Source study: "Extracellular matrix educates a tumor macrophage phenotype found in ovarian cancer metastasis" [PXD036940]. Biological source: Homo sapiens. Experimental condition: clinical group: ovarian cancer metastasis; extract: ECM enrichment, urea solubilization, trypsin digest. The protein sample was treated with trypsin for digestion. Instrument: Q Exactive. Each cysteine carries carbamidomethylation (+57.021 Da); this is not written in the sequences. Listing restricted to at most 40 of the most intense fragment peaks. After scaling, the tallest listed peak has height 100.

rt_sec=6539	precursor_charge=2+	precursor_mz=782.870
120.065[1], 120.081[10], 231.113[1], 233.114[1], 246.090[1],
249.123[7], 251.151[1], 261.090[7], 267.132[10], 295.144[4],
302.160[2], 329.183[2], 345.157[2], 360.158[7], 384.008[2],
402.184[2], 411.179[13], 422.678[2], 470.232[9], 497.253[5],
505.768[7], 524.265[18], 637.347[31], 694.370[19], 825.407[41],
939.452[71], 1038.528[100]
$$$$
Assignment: LCHLLGMNVMEFT [99%]
Calculated mass: 1563.7248 Da | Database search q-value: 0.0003 | Taxon: Homo sapiens | Precursor neutral mass: 1563.725 Da
Peak assignments: 120.065 [y1 +T]; 267.132 [y2 +F]; 411.179 [b3 +LCH]; 524.265 [b4 +L]; 637.347 [b5 +L]; 694.370 [b6 +G]; 825.407 [b7 +M]; 939.452 [b8 +N]; 470.232 [b8(2+)]; 1038.528 [b9 +V]; 249.123 [y2-H2O]; 246.090 [internal-MN]; 251.151 [internal-HL]; 261.090 [internal-ME]; 345.157 [internal-MNV]; 360.158 [internal-VME]; 120.081 [imm. F]